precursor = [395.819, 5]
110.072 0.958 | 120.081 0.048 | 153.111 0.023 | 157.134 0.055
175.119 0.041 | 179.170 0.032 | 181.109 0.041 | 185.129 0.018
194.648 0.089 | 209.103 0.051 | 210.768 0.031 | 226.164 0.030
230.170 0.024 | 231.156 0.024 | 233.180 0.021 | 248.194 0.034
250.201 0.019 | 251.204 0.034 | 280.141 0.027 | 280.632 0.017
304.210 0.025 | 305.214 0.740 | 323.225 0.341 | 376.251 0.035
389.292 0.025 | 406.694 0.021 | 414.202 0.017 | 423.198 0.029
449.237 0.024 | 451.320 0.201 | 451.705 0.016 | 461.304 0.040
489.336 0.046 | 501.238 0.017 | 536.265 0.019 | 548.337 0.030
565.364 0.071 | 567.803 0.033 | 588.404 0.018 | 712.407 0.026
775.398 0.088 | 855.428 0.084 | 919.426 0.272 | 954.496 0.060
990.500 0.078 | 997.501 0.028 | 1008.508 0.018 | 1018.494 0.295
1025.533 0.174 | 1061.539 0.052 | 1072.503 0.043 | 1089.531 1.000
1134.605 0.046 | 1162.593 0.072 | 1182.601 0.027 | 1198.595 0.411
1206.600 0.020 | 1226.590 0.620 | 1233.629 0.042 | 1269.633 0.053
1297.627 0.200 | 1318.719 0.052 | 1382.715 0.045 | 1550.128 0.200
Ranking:
* [+304.2071]-M[+15.9949]TNHDVAHAINK[+304.2071], 0.99
PTMs: a TMTpro tag on the N-terminus, oxidation on M1 and a TMTpro tag on K12; Chemical formula: C72[13C]14H141N21[15N]4O25S; Calculated mass: 1974.0602 Da; Share of listed intensity explained: 78%; Source protein: Annexin (ANXA6, A0A9F2NVL4); Species: Python bivittatus; Measured neutral mass: 1974.059 Da; Order not shown by the fragments: M1-D5
Peak assignments: immonium H = 110.072, AI-CO internal = 157.134, AH-CO internal = 181.109, AI internal = 185.129, AH internal = 209.103, y1++ = 226.164, AHA internal = 280.141, cleaved tag = 305.214, HDVA internal = 423.198, y1 = 451.320, b5-NH3++ = 451.705, b6-NH3++ = 501.238, b7-H2O++ = 536.265, y2-NH3 = 548.337, y2 = 565.364, b5-CH4SO = 855.428, b5 = 919.426, b6-CH4SO = 954.496, a6 = 990.500, b6 = 1018.494, b7-CH4SO = 1025.533, a7 = 1061.539, b7-NH3 = 1072.503, b7 = 1089.531, b8-CH4SO = 1162.593, a8 = 1198.595, b8 = 1226.590, b9-CH4SO = 1233.629, a9 = 1269.633, b9 = 1297.627

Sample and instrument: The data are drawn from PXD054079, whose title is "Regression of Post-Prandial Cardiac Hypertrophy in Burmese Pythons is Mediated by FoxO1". Sample origin: Python bivittatus. Conditions of this sample: material: heart ventricle tissue; mixed: pooled feeding timepoints (TMT multiplex). Digested with trypsin. Acquisition instrument: Q Exactive HF-X. Fragment peaks have been charge-reduced to 1+ wherever their charge could be determined.